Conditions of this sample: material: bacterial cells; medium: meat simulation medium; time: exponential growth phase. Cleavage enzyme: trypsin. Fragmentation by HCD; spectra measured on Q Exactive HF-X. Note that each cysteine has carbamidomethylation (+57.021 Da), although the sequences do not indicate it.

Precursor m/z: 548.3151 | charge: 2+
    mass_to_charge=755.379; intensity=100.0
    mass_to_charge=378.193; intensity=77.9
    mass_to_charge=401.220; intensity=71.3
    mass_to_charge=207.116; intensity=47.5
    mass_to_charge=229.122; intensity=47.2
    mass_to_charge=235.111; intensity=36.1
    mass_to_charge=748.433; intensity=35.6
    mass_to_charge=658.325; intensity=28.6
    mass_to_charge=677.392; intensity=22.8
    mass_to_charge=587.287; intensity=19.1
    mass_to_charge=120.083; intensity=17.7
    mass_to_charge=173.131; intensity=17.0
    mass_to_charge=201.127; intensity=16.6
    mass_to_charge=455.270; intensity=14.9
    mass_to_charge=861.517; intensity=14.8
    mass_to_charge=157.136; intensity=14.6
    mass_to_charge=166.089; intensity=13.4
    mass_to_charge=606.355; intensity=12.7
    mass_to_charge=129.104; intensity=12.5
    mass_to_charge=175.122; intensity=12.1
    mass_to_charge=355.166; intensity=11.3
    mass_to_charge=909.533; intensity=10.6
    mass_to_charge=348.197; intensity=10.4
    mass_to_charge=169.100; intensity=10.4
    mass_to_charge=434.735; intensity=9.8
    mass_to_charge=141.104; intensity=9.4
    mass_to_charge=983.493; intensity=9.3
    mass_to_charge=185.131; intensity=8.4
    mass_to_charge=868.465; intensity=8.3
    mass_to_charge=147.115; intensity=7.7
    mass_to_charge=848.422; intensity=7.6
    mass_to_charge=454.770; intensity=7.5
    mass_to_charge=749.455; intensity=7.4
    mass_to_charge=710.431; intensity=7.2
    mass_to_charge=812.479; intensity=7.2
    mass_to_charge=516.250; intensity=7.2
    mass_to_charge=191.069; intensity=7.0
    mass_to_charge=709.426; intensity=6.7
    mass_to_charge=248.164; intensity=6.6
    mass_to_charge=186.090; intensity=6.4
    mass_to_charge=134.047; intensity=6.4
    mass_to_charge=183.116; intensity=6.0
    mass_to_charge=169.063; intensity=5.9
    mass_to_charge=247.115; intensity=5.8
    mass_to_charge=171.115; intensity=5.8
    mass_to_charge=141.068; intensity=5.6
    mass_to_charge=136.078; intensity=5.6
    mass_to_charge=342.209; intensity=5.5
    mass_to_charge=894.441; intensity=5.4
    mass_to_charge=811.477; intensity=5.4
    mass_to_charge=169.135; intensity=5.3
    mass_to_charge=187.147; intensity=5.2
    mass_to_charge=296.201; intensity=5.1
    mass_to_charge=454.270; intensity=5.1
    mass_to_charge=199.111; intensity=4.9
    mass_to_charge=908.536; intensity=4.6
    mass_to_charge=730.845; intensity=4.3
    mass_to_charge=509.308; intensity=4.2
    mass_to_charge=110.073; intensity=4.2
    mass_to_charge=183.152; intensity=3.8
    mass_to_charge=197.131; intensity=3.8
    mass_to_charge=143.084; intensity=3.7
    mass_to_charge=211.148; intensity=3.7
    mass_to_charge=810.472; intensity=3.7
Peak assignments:
m/z 147.12: y1+ +K
m/z 248.16: y2+ +T
m/z 606.36: y6+
m/z 677.39: y7+ +A
m/z 748.43: y8+ +A
m/z 861.52: y9+ +I
m/z 235.11: b2+ +SF
m/z 348.20: b3+ +I
m/z 129.10: y1-H2O+
m/z 401.22: b4-H2O+
m/z 207.12: a2+
m/z 120.08: imm. F
Leading candidate: SFIAAGSTITK
Conf.: high
Modified residues: none
Elemental formula: C49H82N12O16
Bond coverage: 6 of 10
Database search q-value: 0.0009
Protein match: Bifunctional protein GlmU (glmU, A0A1D2LGS4)
Residues: 419-429
Protein's organism: Brochothrix thermosphacta
Observed mass: 1094.616 Da
Cleavage: one end was not made by the enzyme
Stretches of unproven order: S1-F2, G6-I9